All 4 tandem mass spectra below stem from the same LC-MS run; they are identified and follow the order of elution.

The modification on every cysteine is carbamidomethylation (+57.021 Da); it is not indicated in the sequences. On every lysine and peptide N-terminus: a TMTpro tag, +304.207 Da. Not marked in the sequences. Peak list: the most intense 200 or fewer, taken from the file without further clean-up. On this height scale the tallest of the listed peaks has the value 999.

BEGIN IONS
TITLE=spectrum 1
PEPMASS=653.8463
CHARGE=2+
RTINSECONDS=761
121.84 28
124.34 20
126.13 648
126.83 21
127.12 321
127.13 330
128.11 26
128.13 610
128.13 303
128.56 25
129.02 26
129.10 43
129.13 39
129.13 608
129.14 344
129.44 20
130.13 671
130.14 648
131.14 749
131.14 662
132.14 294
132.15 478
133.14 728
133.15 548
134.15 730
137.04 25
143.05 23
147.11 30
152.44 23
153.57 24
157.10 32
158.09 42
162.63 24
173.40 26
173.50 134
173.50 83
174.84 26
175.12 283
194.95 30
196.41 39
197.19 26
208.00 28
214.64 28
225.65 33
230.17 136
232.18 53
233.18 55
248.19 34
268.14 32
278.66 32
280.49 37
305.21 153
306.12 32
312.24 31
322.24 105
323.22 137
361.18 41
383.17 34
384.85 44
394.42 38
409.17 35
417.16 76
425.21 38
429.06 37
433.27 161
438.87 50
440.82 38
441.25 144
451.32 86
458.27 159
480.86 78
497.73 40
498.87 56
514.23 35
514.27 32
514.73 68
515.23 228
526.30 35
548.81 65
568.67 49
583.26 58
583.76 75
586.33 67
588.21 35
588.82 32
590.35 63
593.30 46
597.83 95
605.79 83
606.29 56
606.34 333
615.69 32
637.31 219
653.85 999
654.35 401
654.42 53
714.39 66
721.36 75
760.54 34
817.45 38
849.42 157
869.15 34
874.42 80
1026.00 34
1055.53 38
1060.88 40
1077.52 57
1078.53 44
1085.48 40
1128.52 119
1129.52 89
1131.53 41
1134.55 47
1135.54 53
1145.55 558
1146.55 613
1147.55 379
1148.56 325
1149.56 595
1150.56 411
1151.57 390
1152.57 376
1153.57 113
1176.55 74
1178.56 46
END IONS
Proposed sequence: QCQQPSVR - highly likely, 95%
Peak assignments:
* 175.12 = y1 +R
* 458.27 = y4 +PSV
* 586.33 = y5 +Q
* 714.39 = y6 +Q
* 874.42 = y7 +C
* 433.27 = b1 +Q
* 593.30 = b2 +C
* 721.36 = b3 +Q
* 849.42 = b4 +Q
* 158.09 = y1-NH3
* 441.25 = y4-NH3
* 653.85 = precursor++
* 305.21 = intact tag
* 126.13 = reporter ion
* 127.12 = reporter ion
* 127.13 = reporter ion
* 128.13 = reporter ion
* 128.13 = reporter ion
* 129.13 = reporter ion
* 129.13 = reporter ion
* 129.14 = reporter ion
* 130.13 = reporter ion
* 130.14 = reporter ion
* 131.14 = reporter ion
* 131.14 = reporter ion
* 132.14 = reporter ion
* 132.15 = reporter ion
* 133.14 = reporter ion
* 133.15 = reporter ion
* 134.15 = reporter ion
* 654.35 = precursor++ isotope

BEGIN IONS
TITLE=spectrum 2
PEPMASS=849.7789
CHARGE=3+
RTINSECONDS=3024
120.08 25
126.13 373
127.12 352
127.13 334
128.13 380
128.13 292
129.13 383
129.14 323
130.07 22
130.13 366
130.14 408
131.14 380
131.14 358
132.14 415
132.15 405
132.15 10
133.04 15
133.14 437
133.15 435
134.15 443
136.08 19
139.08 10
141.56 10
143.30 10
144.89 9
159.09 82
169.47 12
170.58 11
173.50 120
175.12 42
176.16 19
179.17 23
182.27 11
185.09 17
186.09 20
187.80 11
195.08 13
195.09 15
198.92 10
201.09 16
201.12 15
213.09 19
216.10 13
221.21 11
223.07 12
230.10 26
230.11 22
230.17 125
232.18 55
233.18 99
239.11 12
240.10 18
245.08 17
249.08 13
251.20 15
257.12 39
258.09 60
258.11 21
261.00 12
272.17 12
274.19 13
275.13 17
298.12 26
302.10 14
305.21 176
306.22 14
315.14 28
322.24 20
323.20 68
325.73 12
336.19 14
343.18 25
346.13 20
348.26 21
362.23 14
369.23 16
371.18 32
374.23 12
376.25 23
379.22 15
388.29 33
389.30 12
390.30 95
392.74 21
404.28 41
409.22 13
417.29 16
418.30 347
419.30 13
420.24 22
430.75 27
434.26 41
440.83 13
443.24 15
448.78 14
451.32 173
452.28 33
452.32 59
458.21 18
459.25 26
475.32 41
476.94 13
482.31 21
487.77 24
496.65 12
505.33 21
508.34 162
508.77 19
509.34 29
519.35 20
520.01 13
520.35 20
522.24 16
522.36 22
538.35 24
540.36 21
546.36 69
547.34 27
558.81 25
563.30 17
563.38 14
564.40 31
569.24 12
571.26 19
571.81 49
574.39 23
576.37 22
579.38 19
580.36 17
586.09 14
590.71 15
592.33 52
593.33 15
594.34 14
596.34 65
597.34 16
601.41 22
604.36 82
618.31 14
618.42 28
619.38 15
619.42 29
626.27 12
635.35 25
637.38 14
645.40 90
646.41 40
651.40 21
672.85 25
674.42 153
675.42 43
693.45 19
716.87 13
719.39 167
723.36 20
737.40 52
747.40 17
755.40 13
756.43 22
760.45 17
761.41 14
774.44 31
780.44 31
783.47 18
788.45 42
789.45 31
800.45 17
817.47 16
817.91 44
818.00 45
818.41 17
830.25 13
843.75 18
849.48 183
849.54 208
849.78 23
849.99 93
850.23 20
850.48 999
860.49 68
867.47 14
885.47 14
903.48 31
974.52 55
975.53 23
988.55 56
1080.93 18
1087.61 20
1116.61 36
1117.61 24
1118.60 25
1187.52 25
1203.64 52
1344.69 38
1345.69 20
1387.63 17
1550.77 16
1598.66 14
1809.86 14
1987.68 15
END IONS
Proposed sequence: IQQWQQSPCIAEEHGK - almost certain, 99%
Protein match: CXXC-type zinc finger protein 1 (Cxxc1, F7EKZ5); Residues: 420-435
Peak assignments:
* 451.32 = y1 +K
* 508.34 = y2 +G
* 645.40 = y3 +H
* 323.20 = y3++
* 774.44 = y4 +E
* 903.48 = y5 +E
* 974.52 = y6 +A
* 487.77 = y6++
* 1087.61 = y7 +I
* 1344.69 = y9 +PC
* 672.85 = y9++
* 418.30 = b1 +I
* 546.36 = b2 +Q
* 674.42 = b3 +Q
* 860.49 = b4 +W
* 988.55 = b5 +Q
* 1116.61 = b6 +Q
* 1203.64 = b7 +S
* 756.43 = y4-H2O
* 885.47 = y5-H2O
* 443.24 = y5-H2O++
* 390.30 = a1
* 849.78 = precursor+++
* 371.18 = int(PCI)
* 458.21 = int(SPCI)
* 571.26 = int(PCIAE)
* 133.04 = immonium C(cam)
* 159.09 = immonium W
* 305.21 = intact tag
* 126.13 = reporter ion
* 127.12 = reporter ion
* 127.13 = reporter ion
* 128.13 = reporter ion
* 128.13 = reporter ion
* 129.13 = reporter ion
* 129.14 = reporter ion
* 130.13 = reporter ion
* 130.14 = reporter ion
* 131.14 = reporter ion
* 131.14 = reporter ion
* 132.14 = reporter ion
* 132.15 = reporter ion
* 132.15 = reporter ion
* 133.14 = reporter ion
* 133.15 = reporter ion
* 134.15 = reporter ion
* 306.22 = intact tag isotope
* 419.30 = b1 isotope
* 452.32 = y1 isotope
* 509.34 = y2 isotope
* 646.41 = y3 isotope
* 675.42 = b3 isotope
* 975.53 = y6 isotope
* 1117.61 = b6 isotope
* 1345.69 = y9 isotope

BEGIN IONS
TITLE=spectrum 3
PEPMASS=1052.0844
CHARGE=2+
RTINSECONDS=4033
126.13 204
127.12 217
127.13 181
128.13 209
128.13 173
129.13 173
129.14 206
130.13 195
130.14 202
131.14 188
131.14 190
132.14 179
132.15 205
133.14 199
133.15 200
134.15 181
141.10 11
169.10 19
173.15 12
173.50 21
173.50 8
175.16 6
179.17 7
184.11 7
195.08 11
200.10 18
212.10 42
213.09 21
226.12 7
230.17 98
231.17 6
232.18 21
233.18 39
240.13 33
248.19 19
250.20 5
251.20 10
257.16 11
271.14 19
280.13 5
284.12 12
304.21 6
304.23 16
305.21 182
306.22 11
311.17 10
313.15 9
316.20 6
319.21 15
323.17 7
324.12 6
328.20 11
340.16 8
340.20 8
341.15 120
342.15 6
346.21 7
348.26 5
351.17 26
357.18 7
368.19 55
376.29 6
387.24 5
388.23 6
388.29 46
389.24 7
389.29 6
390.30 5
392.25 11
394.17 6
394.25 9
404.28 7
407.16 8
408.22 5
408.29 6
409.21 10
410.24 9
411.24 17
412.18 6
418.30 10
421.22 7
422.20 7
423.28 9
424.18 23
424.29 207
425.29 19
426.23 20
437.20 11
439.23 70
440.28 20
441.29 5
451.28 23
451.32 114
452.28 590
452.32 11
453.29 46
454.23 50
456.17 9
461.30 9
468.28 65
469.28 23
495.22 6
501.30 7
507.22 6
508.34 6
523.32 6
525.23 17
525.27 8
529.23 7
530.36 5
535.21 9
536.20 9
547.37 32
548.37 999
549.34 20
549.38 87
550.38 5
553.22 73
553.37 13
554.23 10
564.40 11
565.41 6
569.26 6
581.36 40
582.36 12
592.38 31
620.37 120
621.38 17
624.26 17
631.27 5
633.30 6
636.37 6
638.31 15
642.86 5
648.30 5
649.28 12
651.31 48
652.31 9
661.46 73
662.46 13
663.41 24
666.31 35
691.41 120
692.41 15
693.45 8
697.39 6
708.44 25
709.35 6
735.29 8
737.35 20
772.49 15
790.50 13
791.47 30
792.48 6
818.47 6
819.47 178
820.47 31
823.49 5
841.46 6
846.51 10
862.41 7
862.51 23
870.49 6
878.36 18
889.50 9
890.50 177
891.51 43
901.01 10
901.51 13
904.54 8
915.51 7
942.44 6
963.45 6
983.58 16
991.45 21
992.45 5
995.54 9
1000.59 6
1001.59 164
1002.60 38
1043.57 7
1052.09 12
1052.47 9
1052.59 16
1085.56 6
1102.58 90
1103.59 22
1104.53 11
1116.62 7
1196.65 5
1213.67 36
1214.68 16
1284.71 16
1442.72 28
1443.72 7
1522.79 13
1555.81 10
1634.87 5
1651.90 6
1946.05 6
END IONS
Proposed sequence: FPAAQAPDPNEIPK - highly likely, 90%
Peak assignments:
* 451.32 = y1 +K
* 548.37 = y2 +P
* 661.46 = y3 +I
* 790.50 = y4 +E
* 904.54 = y5 +N
* 1001.59 = y6 +P
* 1116.62 = y7 +D
* 1213.67 = y8 +P
* 1284.71 = y9 +A
* 642.86 = y9++
* 1651.90 = y13
* 452.28 = b1 +F
* 549.34 = b2 +P
* 620.37 = b3 +A
* 691.41 = b4 +A
* 819.47 = b5 +Q
* 890.50 = b6 +A
* 1102.58 = b8 +PD
* 1442.72 = b11 +PNE
* 1555.81 = b12 +I
* 530.36 = y2-H2O
* 772.49 = y4-H2O
* 983.58 = y6-H2O
* 1196.65 = y8-NH3
* 1085.56 = b8-NH3
* 424.29 = a1
* 592.38 = a3
* 663.41 = a4
* 791.47 = a5
* 862.51 = a6
* 1043.57 = precursor-NH3++
* 1052.09 = precursor++
* 141.10 = int(PA-CO)
* 169.10 = int(PA)
* 184.11 = int(PN-CO)
* 200.10 = int(AQ)
* 212.10 = int(PN)
* 213.09 = int(PD)
* 240.13 = int(PAA)
* 271.14 = int(AAQ)
* 284.12 = int(APD)
* 341.15 = int(PNE)
* 357.18 = int(NEI)
* 368.19 = int(PAAQ)
* 412.18 = int(QAPD)
* 424.18 = int(PDPN)
* 439.23 = int(PAAQA)
* 454.23 = int(PNEI)
* 456.17 = int(DPNE)
* 553.22 = int(PDPNE)
* 666.31 = int(PDPNEI)
* 305.21 = intact tag
* 126.13 = reporter ion
* 127.12 = reporter ion
* 127.13 = reporter ion
* 128.13 = reporter ion
* 128.13 = reporter ion
* 129.13 = reporter ion
* 129.14 = reporter ion
* 130.13 = reporter ion
* 130.14 = reporter ion
* 131.14 = reporter ion
* 131.14 = reporter ion
* 132.14 = reporter ion
* 132.15 = reporter ion
* 133.14 = reporter ion
* 133.15 = reporter ion
* 134.15 = reporter ion
* 306.22 = intact tag isotope
* 342.15 = int(PNE) isotope
* 425.29 = a1 isotope
* 452.32 = y1 isotope
* 453.29 = b1 isotope
* 549.38 = y2 isotope
* 550.38 = y2 2nd isotope
* 554.23 = int(PDPNE) isotope
* 621.38 = b3 isotope
* 662.46 = y3 isotope
* 692.41 = b4 isotope
* 792.48 = a5 isotope
* 820.47 = b5 isotope
* 891.51 = b6 isotope
* 1002.60 = y6 isotope
* 1052.59 = precursor++ isotope
* 1103.59 = b8 isotope
* 1214.68 = y8 isotope
* 1443.72 = b11 isotope

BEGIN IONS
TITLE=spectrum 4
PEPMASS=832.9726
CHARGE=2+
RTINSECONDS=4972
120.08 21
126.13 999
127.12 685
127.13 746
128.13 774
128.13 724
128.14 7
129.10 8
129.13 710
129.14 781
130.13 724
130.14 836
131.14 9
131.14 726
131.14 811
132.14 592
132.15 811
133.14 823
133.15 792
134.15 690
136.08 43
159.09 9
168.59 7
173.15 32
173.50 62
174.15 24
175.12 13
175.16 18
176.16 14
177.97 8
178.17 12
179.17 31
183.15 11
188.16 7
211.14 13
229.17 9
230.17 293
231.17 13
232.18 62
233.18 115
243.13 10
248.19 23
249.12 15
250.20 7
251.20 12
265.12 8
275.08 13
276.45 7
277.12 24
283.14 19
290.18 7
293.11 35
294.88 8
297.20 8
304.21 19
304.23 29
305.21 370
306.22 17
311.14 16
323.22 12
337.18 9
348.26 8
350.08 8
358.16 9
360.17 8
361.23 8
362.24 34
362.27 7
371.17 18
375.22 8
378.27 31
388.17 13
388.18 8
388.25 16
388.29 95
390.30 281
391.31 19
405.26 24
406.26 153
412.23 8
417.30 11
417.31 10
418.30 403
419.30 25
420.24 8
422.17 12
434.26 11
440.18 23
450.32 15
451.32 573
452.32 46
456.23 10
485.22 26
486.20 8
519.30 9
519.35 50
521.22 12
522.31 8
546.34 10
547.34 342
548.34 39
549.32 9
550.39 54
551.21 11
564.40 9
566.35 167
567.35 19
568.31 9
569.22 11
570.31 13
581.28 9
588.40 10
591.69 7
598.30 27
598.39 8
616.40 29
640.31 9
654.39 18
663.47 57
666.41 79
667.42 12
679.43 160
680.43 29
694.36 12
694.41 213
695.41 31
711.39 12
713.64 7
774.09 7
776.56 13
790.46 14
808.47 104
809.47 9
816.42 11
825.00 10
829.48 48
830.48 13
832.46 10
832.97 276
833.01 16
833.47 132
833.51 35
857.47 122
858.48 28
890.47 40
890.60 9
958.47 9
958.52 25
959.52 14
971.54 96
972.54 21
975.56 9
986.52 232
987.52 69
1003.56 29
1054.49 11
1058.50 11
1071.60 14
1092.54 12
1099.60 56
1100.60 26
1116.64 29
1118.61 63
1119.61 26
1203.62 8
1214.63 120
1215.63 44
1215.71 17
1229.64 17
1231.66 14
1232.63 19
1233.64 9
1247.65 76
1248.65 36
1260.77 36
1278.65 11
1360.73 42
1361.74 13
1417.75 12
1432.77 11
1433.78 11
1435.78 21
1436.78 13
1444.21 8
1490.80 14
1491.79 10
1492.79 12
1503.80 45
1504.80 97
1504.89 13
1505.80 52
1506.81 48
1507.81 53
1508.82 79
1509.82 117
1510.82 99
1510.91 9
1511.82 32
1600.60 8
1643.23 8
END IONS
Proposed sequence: IEFYELDK - almost certain, 99%
Protein match: Phosphomannomutase (Pmm2, B5DF46); Residues: 138-145
Peak assignments:
* 451.32 = y1 +K
* 566.35 = y2 +D
* 679.43 = y3 +L
* 808.47 = y4 +E
* 971.54 = y5 +Y
* 1118.61 = y6 +F
* 1247.65 = y7 +E
* 418.30 = b1 +I
* 547.34 = b2 +E
* 694.41 = b3 +F
* 857.47 = b4 +Y
* 986.52 = b5 +E
* 1099.60 = b6 +L
* 1214.63 = b7 +D
* 549.32 = y2-NH3
* 790.46 = y4-H2O
* 1229.64 = y7-H2O
* 390.30 = a1
* 519.35 = a2
* 666.41 = a3
* 829.48 = a4
* 958.52 = a5
* 1071.60 = a6
* 832.97 = precursor++
* 243.13 = int(EL)
* 249.12 = int(EF-CO)
* 265.12 = int(YE-CO)
* 277.12 = int(EF)
* 283.14 = int(FY-CO)
* 293.11 = int(YE)
* 311.14 = int(FY)
* 358.16 = int(ELD)
* 422.17 = int(EFY-H2O)
* 440.18 = int(EFY)
* 521.22 = int(YELD)
* 569.22 = int(EFYE)
* 120.08 = immonium F
* 136.08 = immonium Y
* 305.21 = intact tag
* 126.13 = reporter ion
* 127.12 = reporter ion
* 127.13 = reporter ion
* 128.13 = reporter ion
* 128.13 = reporter ion
* 128.14 = reporter ion
* 129.13 = reporter ion
* 129.14 = reporter ion
* 130.13 = reporter ion
* 130.14 = reporter ion
* 131.14 = reporter ion
* 131.14 = reporter ion
* 131.14 = reporter ion
* 132.14 = reporter ion
* 132.15 = reporter ion
* 133.14 = reporter ion
* 133.15 = reporter ion
* 134.15 = reporter ion
* 306.22 = intact tag isotope
* 391.31 = a1 isotope
* 419.30 = b1 isotope
* 452.32 = y1 isotope
* 548.34 = b2 isotope
* 567.35 = y2 isotope
* 667.42 = a3 isotope
* 680.43 = y3 isotope
* 695.41 = b3 isotope
* 809.47 = y4 isotope
* 830.48 = a4 isotope
* 833.47 = precursor++ isotope
* 858.48 = b4 isotope
* 959.52 = a5 isotope
* 972.54 = y5 isotope
* 987.52 = b5 isotope
* 1100.60 = b6 isotope
* 1119.61 = y6 isotope
* 1215.63 = b7 isotope
* 1248.65 = y7 isotope

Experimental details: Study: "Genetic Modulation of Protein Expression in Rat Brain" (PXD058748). The sample under study is from Rattus norvegicus. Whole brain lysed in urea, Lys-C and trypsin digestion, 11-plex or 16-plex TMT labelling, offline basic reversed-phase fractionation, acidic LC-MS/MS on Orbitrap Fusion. Conditions of this sample: material: whole brain. Proteolysis was carried out with trypsin. Instrument = Orbitrap Fusion; fragmentation = HCD.